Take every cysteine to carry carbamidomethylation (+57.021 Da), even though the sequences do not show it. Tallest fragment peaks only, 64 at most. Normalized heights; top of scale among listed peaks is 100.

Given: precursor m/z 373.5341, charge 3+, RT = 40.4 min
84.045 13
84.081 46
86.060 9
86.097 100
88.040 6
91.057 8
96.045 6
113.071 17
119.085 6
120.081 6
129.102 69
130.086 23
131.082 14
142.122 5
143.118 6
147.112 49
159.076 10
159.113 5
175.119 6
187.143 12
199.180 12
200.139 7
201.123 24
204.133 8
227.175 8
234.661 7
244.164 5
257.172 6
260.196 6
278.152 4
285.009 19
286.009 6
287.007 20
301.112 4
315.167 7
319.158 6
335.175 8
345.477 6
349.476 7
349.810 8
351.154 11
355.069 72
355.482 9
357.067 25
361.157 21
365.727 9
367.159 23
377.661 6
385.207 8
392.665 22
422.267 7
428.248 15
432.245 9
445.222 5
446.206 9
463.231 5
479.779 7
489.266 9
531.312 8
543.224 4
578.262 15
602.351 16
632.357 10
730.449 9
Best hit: AKDILDQGMK
Confidence in the match: secure
Formula: C47H83N13O16S
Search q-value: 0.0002
Protein match: Uroporphyrinogen decarboxylase (hemE, A0ABM5LUQ1)
Location: 301-310
Taxon: Bacillus atrophaeus
Assignments: imm(Q-NH3) 84.045; imm(K-NH3) 84.081; imm(L/I) 86.097; imm(D) 88.040; y1-H2O 129.102; y1-NH3 130.086; y1 147.112; b2 200.139; y2 278.152; internal-DQG 301.112; b3 315.167; y3 335.175; b4 428.248; y4-H2O 445.222; y4-NH3 446.206; y4 463.231; y5 578.262
Probable co-eluting peptide: GTDIKLGEGVK/3 at m/z 372.88, with b2 159.076; y4 432.245; y5 489.266; y6 602.351; y7 730.449

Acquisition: The sample under study is from Bacillus atrophaeus ATCC 9372. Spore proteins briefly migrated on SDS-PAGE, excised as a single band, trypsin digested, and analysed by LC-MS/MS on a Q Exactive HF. Experimental condition: strain: ATCC 9372; material: spores; extract: SDS-PAGE single band, trypsin digest. Peptides were produced with trypsin as the protease. The spectra were recorded on Q Exactive HF.